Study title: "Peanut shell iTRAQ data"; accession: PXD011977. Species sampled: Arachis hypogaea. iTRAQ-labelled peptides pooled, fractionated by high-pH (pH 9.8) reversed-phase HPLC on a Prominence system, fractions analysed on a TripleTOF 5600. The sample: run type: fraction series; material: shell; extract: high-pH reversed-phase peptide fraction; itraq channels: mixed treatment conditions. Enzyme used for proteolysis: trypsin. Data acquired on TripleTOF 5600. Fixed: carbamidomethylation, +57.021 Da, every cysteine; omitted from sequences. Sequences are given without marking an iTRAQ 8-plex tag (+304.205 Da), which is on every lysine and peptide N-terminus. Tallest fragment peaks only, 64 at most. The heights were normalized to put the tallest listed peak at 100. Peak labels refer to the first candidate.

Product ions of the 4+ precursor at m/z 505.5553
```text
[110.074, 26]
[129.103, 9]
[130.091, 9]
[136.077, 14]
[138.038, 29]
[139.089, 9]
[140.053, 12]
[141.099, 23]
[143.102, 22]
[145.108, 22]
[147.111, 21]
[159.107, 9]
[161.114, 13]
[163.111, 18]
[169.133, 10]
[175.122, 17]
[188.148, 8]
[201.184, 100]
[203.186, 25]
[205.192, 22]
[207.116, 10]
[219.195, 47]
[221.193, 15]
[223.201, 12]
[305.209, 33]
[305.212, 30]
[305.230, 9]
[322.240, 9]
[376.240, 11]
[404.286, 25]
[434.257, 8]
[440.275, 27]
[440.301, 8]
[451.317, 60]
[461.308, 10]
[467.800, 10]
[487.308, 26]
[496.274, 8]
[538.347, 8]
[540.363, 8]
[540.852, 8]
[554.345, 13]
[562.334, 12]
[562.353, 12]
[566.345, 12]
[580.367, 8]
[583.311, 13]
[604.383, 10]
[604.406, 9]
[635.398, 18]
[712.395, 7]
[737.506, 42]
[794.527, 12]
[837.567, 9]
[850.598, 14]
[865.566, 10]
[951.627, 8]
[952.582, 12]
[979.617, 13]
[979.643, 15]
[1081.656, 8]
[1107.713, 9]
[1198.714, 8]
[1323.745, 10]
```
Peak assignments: {"cleaved tag": 305.212, "y1": 451.317, "b4++": 554.345, "y2-NH3": 562.353, "b1": 737.506, "b2": 850.598, "a3": 951.627, "b3": 979.643, "b4": 1107.713}
Hits: {"KLEQFSVQK": "almost certain"}
Elemental formula: C71[13C]21H155N22[15N]3O24